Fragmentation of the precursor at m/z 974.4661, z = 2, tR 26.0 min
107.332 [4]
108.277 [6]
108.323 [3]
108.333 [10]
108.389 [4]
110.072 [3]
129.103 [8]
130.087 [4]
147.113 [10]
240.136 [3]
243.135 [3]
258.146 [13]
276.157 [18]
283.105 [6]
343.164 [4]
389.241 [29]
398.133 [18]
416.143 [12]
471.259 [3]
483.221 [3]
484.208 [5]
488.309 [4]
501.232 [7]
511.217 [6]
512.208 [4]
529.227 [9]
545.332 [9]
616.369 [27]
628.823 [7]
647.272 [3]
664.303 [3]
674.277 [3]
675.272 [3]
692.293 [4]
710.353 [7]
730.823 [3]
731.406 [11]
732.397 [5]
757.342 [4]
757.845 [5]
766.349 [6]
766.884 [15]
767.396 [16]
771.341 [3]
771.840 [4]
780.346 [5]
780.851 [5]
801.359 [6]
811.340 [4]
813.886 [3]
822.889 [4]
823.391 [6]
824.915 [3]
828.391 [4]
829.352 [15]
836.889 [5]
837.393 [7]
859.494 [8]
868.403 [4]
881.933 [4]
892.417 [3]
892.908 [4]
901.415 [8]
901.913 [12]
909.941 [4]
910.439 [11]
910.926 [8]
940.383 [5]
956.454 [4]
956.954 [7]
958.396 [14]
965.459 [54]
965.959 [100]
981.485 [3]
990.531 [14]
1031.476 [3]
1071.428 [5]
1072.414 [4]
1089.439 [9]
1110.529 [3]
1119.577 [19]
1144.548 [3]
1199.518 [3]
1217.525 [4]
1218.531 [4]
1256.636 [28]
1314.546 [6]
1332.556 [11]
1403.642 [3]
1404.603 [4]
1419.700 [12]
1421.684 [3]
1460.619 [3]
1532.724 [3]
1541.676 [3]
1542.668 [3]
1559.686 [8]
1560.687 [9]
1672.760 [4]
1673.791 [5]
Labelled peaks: [(147.113, "y1+"), (276.157, "y2+"), (389.241, "y3+"), (488.309, "y4+"), (545.332, "y5+"), (616.369, "y6+"), (859.494, "y8+"), (990.531, "y9+"), (1119.577, "y10+"), (1256.636, "y11+"), (628.823, "y11++"), (1419.700, "y12+"), (710.353, "y12++"), (909.941, "y16++"), (416.143, "b4+"), (529.227, "b5+"), (692.293, "b6+"), (829.352, "b7+"), (958.396, "b8+"), (1089.439, "b9+"), (1217.525, "b10+"), (1332.556, "b11+"), (1460.619, "b13+"), (1559.686, "b14+"), (780.346, "b14++"), (1672.760, "b15+"), (836.889, "b15++"), (901.415, "b16++"), (129.103, "y1-H2O+"), (130.087, "y1-NH3+"), (258.146, "y2-H2O+"), (283.105, "b3-H2O+"), (398.133, "b4-H2O+"), (511.217, "b5-H2O+"), (674.277, "b6-H2O+"), (811.340, "b7-H2O+"), (940.383, "b8-H2O+"), (1071.428, "b9-H2O+"), (1072.414, "b9-NH3+"), (1199.518, "b10-H2O+"), (1314.546, "b11-H2O+"), (1541.676, "b14-H2O+"), (1542.668, "b14-NH3+"), (771.341, "b14-H2O++"), (771.840, "b14-NH3++"), (501.232, "a5+"), (801.359, "a7+"), (965.459, "parent-H2O++"), (965.959, "parent-NH3++"), (243.135, "int LE"), (343.164, "int NDL"), (110.072, "imm. H"), (780.851, "b14++ 13C"), (837.393, "b15++ 13C"), (901.913, "b16++ 13C"), (1218.531, "b10+ 13C"), (1560.687, "b14+ 13C")]
Call: EGNDLYHEMKDAGVLEK [99%]
Elemental formula: C83H130N22O30S | Monoisotopic mass: 1946.9044 Da | Precursor mass error: +6.8 ppm | Share of listed intensity explained: 74% | Cleavages seen: 14 of 16 | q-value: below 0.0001 | From protein: ATP synthase subunit beta (atpD, Q72E04) | Location: 192-208 | Protein's organism: Nitratidesulfovibrio vulgaris | Measured neutral mass: 1946.918 Da | Stretches of unproven order: G2-D4

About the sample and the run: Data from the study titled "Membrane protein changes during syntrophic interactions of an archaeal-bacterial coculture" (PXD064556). The study's record names Nitratidesulfovibrio vulgaris str. Hildenborough and Methanococcus maripaludis S2. Sample conditions: material: whole cells; medium: CCMA medium, anaerobic, 37 °C; time: stationary phase. Protein digestion was performed with trypsin. Acquisition: HCD on Orbitrap Exploris 480.